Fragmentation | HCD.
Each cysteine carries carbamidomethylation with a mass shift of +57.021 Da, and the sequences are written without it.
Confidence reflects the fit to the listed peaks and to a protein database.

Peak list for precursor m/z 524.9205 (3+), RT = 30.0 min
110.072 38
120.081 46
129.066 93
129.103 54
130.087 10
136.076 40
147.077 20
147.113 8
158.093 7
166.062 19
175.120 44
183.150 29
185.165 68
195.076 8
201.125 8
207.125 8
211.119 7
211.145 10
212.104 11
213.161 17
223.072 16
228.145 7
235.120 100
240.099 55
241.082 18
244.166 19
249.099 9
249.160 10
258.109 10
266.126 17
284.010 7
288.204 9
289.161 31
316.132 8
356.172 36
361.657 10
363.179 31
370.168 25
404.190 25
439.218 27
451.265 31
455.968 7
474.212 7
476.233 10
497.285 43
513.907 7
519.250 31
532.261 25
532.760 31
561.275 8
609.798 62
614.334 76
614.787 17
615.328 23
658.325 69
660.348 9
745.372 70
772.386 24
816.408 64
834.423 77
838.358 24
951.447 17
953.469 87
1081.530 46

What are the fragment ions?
{"y1 +R": 175.12, "y2 +L": 288.20, "y3 +Y": 451.27, "y4 +Y": 614.33, "y5 +M": 745.37, "y6 +A": 816.41, "y7 +H": 953.47, "y8 +Q": 1081.53, "y9^2 +H": 609.80, "y10^2 +P": 658.33, "y10^3": 439.22, "b2 +EQ": 258.11, "y1-NH3": 158.09, "b2-H2O": 240.10, "b2-NH3": 241.08, "b4-H2O": 474.21, "b6-H2O^2": 370.17, "internal-PH-CO": 207.13, "internal-PH": 235.12, "internal-HQ": 266.13, "internal-QPH": 363.18, "imm H": 110.07, "imm Y": 136.08}

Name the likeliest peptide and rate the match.
EQPHQHAMYYLR
Confidence: 99%